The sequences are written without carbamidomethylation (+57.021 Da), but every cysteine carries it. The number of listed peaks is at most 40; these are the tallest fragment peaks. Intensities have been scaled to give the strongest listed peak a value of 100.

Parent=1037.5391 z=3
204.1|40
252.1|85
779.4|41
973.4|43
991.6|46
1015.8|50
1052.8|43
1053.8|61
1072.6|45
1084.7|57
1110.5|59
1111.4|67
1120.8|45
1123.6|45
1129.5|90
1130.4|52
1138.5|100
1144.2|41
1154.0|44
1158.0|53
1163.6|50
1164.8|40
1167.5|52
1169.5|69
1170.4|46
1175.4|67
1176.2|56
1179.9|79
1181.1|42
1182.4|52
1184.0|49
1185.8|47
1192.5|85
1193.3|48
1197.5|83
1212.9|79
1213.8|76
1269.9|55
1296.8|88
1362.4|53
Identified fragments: y(21)^2 = 1169.5, y(22)^2 = 1212.9
Possible peptides:
- LFQGQLSGLYYDGLKVLNMAAENNPNIK (confidence 60%)
- anything else (confidence 40%)
Neutral mass: 3109.595 Da

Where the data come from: The sample material stems from Homo sapiens. Recorded for this sample: material: cerebrospinal fluid. The proteins were cleaved with trypsin. Mass spectrometer used: Orbitrap Fusion Lumos. Expect fragment mass errors of up to 0.5 m/z.